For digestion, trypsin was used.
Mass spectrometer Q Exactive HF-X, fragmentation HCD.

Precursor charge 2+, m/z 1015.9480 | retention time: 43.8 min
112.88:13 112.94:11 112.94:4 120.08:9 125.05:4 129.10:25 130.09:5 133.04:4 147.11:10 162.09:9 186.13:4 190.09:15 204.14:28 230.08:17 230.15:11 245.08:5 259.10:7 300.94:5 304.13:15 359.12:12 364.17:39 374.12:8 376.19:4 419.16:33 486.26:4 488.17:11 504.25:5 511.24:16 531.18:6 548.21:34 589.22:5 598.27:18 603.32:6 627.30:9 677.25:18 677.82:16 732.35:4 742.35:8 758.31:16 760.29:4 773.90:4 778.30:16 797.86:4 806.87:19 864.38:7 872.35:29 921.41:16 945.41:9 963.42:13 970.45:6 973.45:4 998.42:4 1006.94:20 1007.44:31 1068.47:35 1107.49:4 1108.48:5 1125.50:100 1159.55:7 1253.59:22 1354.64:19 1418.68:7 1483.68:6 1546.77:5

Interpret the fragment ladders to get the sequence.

The precursor ion at m/z 1015.9480 carries charge 2+, so its neutral mass is 2029.881 Da.

We read the y series from the C-terminus, starting from water plus a proton (19.018):
y1 147.11: +128.09 = K
y2 204.14: +57.03 = G
y3 364.17: +160.03 = C(+57.02)
y4 511.24: +147.07 = F
y5 598.27: +87.03 = S
y6 758.31: +160.04 = C(+57.02)
y7 872.35: +114.04 = N
y9 1068.47: +196.12 = tentatively P + V, order unknown
y10 1125.50: +57.03 = G
y11 1253.59: +128.09 = K
y12 1354.64: +101.05 = T
y13 1483.68: +129.04 = E
Whole peptide (MH+) minus the last y ion: 547.21 = an unresolved gap

b ladder, starting at 1.007 for a proton, read from the N-terminus:
b1 190.09: +189.08 = F with the terminal +42.01
b2 304.13: +114.04 = N
b3 419.16: +115.03 = D
b4 548.21: +129.05 = E
b5 677.25: +129.04 = E
b6 778.30: +101.05 = T
b8 963.42: +185.12 = tentatively G + K, order unknown
b10 1159.55: +196.13 = tentatively P + V, order unknown

Putting the steps together: [Acetyl]-FNDEETKG[196.13 Da]NC[Carbamidomethyl]SFC[Carbamidomethyl]GK. This is not a full sequence.

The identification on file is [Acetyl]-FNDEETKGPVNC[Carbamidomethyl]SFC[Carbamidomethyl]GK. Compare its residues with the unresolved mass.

Gap 196.13 -> PV (196.121)
Calculated mass 2029.851 Da; observed 2029.881 Da.

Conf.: confident, 99%
What each peak is:
m/z 147.11: y1 +K
m/z 204.14: y2 +G
m/z 364.17: y3 +C[Carbamidomethyl]
m/z 511.24: y4 +F
m/z 598.27: y5 +S
m/z 758.31: y6 +C[Carbamidomethyl]
m/z 872.35: y7 +N
m/z 1068.47: y9 +PV
m/z 1125.50: y10 +G
m/z 1253.59: y11 +K
m/z 627.30: y11²⁺
m/z 1354.64: y12 +T
m/z 677.82: y12²⁺
m/z 1483.68: y13 +E
m/z 742.35: y13²⁺
m/z 806.87: y14²⁺ +E
m/z 864.38: y15²⁺ +D
m/z 921.41: y16²⁺ +N
m/z 190.09: b1 +[Acetyl]-F
m/z 304.13: b2 +N
m/z 419.16: b3 +D
m/z 548.21: b4 +E
m/z 677.25: b5 +E
m/z 778.30: b6 +T
m/z 963.42: b8 +KG
m/z 1159.55: b10 +PV
m/z 129.10: y1-H2O
m/z 130.09: y1-NH3
m/z 186.13: y2-H2O
m/z 1107.49: y10-H2O
m/z 1108.48: y10-NH3
m/z 531.18: b4-NH3
m/z 760.29: b6-H2O
m/z 945.41: b8-H2O
m/z 162.09: a1
m/z 1006.94: parent-H2O²⁺
m/z 1007.44: parent-NH3²⁺
m/z 230.08: int. ND
m/z 230.15: int. TK
m/z 245.08: int. DE
m/z 259.10: int. EE
m/z 359.12: int. NDE
m/z 374.12: int. DEE
m/z 488.17: int. NDEE
m/z 120.08: imm F
m/z 133.04: imm C(cam)